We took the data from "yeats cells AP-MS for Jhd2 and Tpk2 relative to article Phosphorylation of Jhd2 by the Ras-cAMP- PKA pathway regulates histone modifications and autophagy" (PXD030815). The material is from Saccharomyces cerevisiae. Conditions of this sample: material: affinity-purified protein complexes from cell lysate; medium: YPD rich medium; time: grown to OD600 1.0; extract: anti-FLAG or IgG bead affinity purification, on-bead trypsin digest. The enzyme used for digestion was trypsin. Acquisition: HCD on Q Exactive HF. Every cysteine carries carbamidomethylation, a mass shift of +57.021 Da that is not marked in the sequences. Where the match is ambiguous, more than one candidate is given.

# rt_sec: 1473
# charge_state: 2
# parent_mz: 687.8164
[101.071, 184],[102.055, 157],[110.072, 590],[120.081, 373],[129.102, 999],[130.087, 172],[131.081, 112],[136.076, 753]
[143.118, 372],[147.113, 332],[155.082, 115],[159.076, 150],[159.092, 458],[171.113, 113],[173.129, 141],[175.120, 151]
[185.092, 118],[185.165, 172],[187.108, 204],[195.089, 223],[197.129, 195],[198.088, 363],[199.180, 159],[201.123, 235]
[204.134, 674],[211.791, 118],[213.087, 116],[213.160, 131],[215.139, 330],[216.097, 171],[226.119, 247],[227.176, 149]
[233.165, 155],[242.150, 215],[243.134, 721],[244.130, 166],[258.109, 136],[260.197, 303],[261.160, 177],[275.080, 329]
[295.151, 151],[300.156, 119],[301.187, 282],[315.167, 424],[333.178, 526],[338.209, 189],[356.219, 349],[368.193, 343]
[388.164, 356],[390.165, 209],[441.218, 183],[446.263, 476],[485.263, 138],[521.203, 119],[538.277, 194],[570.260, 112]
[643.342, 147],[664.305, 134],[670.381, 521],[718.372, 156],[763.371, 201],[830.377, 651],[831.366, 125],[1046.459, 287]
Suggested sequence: ASGITDPYEMYK
Confidence: secure, 99%
Modifications: none
Molecular formula: C61H91N13O21S
Error: +0.7 ppm
Matched intensity: 26%
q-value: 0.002
Protein match: Fatty acid synthase subunit alpha (FAS2, P19097)
Location: 1225-1236
Neutral mass: 1373.618 Da
Cleavage: one end was not made by the enzyme
Ions assigned:
102.055,imm E
129.102,y1-H2O+
130.087,y1-NH3+
131.081,a2+
136.076,imm Y
147.113,y1+
159.076,b2+
198.088,b3-H2O+
216.097,b3+
441.218,y3+
570.260,y4+
830.377,y6+
1046.459,y8+